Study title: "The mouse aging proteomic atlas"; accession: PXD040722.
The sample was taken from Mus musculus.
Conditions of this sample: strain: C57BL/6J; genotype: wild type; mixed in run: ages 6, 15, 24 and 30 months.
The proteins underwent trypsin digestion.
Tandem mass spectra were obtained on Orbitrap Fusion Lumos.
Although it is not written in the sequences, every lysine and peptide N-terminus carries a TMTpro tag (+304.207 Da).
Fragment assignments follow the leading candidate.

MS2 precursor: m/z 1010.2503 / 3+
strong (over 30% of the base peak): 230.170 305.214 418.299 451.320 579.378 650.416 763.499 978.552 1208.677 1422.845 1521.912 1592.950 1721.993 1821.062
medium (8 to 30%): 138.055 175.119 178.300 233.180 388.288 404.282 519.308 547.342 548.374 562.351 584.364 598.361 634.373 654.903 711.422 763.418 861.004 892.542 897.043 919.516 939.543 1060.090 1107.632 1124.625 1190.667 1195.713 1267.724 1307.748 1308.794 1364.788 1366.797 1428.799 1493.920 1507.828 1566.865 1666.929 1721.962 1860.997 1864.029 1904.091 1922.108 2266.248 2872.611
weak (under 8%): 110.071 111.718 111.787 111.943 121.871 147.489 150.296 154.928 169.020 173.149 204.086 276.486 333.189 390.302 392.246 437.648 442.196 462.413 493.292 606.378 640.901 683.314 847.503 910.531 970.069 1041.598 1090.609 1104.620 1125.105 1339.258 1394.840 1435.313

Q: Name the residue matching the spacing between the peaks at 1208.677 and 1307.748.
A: gap=99.071; residue=valine (V); residue mass=99.068

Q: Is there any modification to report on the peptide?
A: None.

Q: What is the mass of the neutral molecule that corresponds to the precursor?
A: With 1.00728 as the proton mass, (m/z − 1.00728) × 3 = 3027.729 Da.

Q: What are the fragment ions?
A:
  305.214 whole tag
  390.302 a1
  418.299 b1
  451.320 y1
  547.342 b2
  562.351 y2-NH3
  579.378 y2
  598.361 b5++
  606.378 a3
  634.373 b3
  650.416 y3
  654.903 b6++
  763.418 b4
  763.499 y4
  892.542 y5
  1060.090 b14-H2O++
  1090.609 y7-NH3
  1107.632 y7
  1124.625 b15-H2O++
  1125.105 b15-NH3++
  1190.667 y8-H2O
  1195.713 b5
  1208.677 y8
  1307.748 y9
  1308.794 b6
  1422.845 b7
  1493.920 a8
  1507.828 y11
  1521.912 b8
  1592.950 b9
  1721.993 b10
  1821.062 b11
  1904.091 b12-H2O
  1922.108 b12
  2266.248 b15

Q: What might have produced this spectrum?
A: LESEKLNVAEVTQSEIAQK, near certain

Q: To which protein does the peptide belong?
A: Alpha-parvin (Parva, Q9EPC1), residues 136 to 154.

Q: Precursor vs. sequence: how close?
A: The calculated m/z is 1010.2497, so the error is +0.6 ppm.

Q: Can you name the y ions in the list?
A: y1, y2, y3, y4, y5, y7, y8, y9 and y11.

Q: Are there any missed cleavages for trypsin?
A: Uncut after K5; total 1.